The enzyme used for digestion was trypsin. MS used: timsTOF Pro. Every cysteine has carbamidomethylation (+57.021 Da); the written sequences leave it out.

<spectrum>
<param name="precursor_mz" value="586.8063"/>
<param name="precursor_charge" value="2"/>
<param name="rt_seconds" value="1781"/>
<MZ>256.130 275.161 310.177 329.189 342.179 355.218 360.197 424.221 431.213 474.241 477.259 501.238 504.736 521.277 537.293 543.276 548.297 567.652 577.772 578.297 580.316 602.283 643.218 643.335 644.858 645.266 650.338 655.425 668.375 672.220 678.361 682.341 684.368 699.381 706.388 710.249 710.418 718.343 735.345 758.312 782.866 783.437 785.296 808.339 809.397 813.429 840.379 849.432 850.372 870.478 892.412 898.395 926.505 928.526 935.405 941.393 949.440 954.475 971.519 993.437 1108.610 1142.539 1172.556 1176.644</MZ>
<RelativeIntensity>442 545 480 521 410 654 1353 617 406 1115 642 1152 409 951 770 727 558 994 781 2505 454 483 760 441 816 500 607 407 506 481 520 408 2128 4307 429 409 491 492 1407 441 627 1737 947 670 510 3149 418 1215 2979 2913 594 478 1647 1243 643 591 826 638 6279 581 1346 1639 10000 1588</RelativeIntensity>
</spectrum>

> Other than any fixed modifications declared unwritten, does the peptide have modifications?
None to report.

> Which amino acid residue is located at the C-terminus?
The residue is lysine (K).

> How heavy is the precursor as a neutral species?
Taking the proton mass 1.00728 off the m/z and then multiplying by 2 gives 1171.598 Da.

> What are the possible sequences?
NSTSVFINYK, probability 99%

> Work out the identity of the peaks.
310.177 = y(2); 424.221 = y(3); 477.259 = y(8)-18^2; 537.293 = y(4); 578.297 = precursor-17^2; 684.368 = y(5); 783.437 = y(6); 870.478 = y(7); 954.475 = y(8)-17; 971.519 = y(8)
Probable second peptide in the scan: M[Oxidation]VLNPDVNVR, charge 2, m/z 586.81; its peaks: 360.197 = b(3); 474.241 = b(4); 699.381 = y(6); 926.505 = y(8)